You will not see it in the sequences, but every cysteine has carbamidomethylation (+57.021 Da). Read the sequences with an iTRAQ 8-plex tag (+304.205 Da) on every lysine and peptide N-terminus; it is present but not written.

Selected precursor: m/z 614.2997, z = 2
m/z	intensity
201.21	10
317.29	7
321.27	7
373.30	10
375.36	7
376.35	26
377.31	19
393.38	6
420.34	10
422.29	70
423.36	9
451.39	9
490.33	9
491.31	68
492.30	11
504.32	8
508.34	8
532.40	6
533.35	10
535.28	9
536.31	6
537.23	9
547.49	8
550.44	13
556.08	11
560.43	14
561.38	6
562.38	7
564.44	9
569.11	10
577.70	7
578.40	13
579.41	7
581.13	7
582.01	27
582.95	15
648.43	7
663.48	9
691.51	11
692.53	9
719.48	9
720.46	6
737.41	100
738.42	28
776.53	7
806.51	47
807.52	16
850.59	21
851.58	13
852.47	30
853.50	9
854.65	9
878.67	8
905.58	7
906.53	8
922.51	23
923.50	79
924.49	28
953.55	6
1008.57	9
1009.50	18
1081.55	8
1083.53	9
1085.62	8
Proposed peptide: ADSLDCSR
Certainty: 98%
Other contenders: none
PTMs: only the fixed ones
Molecular formula: C41[13C]7H82N15[15N]O19S
Monoisotopic mass: 1226.5868 Da
Precursor error: -1.6 ppm
Backbone bonds with an ion: 5 of 7
Protein match: BMS1 ribosome biogenesis factor (Bms1, A0A096MJ94)
Residues: 729-736
Precursor neutral mass: 1226.585 Da
Order taken from the database: C6-R8
Interpreted peaks:
201.21	10	none
317.29	7	none
321.27	7	none
373.30	10	none
375.36	7	none
376.35	26	b1
377.31	19	none
393.38	6	none
420.34	10	none
422.29	70	y3
423.36	9	y3 isotope
451.39	9	none
490.33	9	none
491.31	68	b2
492.30	11	b2 isotope
504.32	8	none
508.34	8	none
532.40	6	none
533.35	10	none
535.28	9	none
536.31	6	none
537.23	9	y4
547.49	8	none
550.44	13	a3
556.08	11	none
560.43	14	b3-18
561.38	6	none
562.38	7	none
564.44	9	none
569.11	10	none
577.70	7	none
578.40	13	b3
579.41	7	none
581.13	7	none
582.01	27	none
582.95	15	none
648.43	7	none
663.48	9	a4
691.51	11	b4
692.53	9	none
719.48	9	none
720.46	6	none
737.41	100	y6
738.42	28	y6 isotope
776.53	7	none
806.51	47	b5
807.52	16	b5 isotope
850.59	21	none
851.58	13	none
852.47	30	y7
853.50	9	y7 isotope
854.65	9	none
878.67	8	none
905.58	7	none
906.53	8	none
922.51	23	none
923.50	79	none
924.49	28	none
953.55	6	none
1008.57	9	none
1009.50	18	none
1081.55	8	none
1083.53	9	none
1085.62	8	none

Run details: Source species: Rattus rattus. The enzyme used for digestion was trypsin. MS instrument: LTQ Orbitrap Velos | fragmentation: CID. Fragment m/z values are accurate only to about 0.5.